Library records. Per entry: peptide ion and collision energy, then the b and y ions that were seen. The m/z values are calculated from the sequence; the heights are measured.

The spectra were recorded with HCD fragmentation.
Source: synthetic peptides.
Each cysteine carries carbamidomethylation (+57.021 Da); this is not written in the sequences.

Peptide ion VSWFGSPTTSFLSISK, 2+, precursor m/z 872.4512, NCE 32
BEGIN PEAKS
147.113 [8] y1+
187.108 [5] b2+
234.145 [22] y2+
347.229 [7] y3+
373.187 [15] b3+
434.261 [25] y4+
540.800 [7] y10++
547.345 [18] y5+
577.277 [1] b5+
584.316 [2] y11++
686.361 [2] y13++
694.413 [9] y6+
779.401 [2] y14++
781.445 [12] y7+
882.493 [16] y8+
983.541 [9] y9+
1080.594 [100] y10+
1167.626 [25] y11+
1224.647 [84] y12+
1371.715 [40] y13+
1557.795 [2] y14+
1644.827 [1] y15+
END PEAKS

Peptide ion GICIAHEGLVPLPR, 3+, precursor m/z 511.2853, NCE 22
BEGIN PEAKS
171.113 [9] b2+
175.119 [1] y1+
241.658 [38] y4++
272.172 [4] y2+
291.192 [5] y5++
331.143 [5] b3+
385.256 [2] y3+
391.187 [2] b7++
419.697 [2] b8++
476.239 [10] b9++
482.309 [100] y4+
509.296 [3] y9++
525.774 [7] b10++
544.814 [7] y10++
574.300 [1] b11++
581.377 [5] y5+
601.356 [12] y11++
652.324 [1] b6+
681.372 [67] y12++
694.461 [1] y6+
751.482 [2] y7+
781.366 [4] b7+
838.388 [6] b8+
951.472 [33] b9+
1050.540 [11] b10+
1088.621 [1] y10+
END PEAKS

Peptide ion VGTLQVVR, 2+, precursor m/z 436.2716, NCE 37
BEGIN PEAKS
157.097 [26] b2+
175.119 [56] y1+
251.161 [1] y4++
258.145 [16] b3+
274.187 [21] y2+
307.703 [2] y5++
371.229 [1] b4+
373.256 [51] y3+
499.287 [4] b5+
501.314 [100] y4+
598.356 [2] b6+
614.398 [45] y5+
697.424 [2] b7+
715.446 [23] y6+
772.468 [81] y7+
END PEAKS